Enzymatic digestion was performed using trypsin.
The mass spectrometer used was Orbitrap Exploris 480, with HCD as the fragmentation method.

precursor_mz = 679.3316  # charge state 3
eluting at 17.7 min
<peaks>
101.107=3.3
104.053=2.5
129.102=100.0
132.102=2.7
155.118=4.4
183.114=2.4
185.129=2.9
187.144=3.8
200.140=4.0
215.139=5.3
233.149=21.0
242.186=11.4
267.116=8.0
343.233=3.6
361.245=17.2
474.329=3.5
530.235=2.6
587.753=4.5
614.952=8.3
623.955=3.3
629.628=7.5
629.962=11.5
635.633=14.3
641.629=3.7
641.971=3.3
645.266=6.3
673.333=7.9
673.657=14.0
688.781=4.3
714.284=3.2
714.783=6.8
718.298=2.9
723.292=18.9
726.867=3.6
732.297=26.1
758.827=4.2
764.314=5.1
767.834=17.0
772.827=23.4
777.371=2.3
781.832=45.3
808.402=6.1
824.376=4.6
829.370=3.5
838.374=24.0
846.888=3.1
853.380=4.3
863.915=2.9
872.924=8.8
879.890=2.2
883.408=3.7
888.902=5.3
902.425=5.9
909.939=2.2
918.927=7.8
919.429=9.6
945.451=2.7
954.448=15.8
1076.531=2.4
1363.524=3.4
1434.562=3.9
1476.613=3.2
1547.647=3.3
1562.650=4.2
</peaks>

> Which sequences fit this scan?
1) KAASAEDRDDDDSSVIKTI (confidence 99%)

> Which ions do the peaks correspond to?
y1: 132.102
y2: 233.149
y3: 361.245
y4: 474.329
y16 2+: 883.408
y17 2+: 918.927
y18 2+: 954.448
b2: 200.140
b10 2+: 530.235
b11 2+: 587.753
b12 2+: 645.266
b13 2+: 688.781
b14 2+: 732.297
b15: 1562.650
b15 2+: 781.832
b16 2+: 838.374
b17 2+: 902.425
y2-H2O: 215.139
y3-H2O: 343.233
b2-NH3: 183.114
b14-H2O 2+: 723.292
b15-H2O 2+: 772.827
b16-H2O 2+: 829.370
a1: 101.107
p-H2O 3+: 673.333
p-NH3 3+: 673.657
internal-IK: 242.186
y17 2+ 13C: 919.429